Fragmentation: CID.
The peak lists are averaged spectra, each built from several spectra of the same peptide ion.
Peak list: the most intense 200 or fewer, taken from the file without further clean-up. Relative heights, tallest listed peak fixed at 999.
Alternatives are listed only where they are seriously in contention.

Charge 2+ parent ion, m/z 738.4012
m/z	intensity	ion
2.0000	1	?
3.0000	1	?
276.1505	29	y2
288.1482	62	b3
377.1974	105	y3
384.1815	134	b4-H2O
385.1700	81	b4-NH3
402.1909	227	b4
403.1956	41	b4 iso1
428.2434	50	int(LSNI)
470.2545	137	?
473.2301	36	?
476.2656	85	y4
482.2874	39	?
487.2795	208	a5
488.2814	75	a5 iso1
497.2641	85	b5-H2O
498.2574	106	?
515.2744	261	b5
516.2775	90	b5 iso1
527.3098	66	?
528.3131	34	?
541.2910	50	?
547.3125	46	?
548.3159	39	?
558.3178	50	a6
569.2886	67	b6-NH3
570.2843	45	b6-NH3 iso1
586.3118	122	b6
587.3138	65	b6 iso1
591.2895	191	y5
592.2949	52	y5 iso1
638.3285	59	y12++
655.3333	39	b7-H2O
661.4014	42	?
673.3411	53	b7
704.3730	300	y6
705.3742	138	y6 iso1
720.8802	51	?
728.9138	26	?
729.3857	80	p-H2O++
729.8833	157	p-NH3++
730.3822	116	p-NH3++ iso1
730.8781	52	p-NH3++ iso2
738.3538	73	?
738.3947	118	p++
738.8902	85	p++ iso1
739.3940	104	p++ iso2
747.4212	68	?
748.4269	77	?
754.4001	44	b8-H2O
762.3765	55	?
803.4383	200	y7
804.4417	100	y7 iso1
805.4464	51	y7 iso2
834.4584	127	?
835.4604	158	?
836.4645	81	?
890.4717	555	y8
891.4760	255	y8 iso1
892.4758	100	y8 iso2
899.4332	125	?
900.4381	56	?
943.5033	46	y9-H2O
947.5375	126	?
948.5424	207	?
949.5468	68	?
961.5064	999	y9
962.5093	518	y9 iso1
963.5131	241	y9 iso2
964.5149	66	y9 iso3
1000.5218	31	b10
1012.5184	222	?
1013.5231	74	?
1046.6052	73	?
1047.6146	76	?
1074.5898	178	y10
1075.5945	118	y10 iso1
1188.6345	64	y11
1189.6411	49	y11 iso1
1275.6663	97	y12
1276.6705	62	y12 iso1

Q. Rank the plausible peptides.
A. SLSNIASVLDVTEK (confidence 99%)

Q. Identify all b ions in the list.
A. b3, b4, b5, b6, b7 and b10.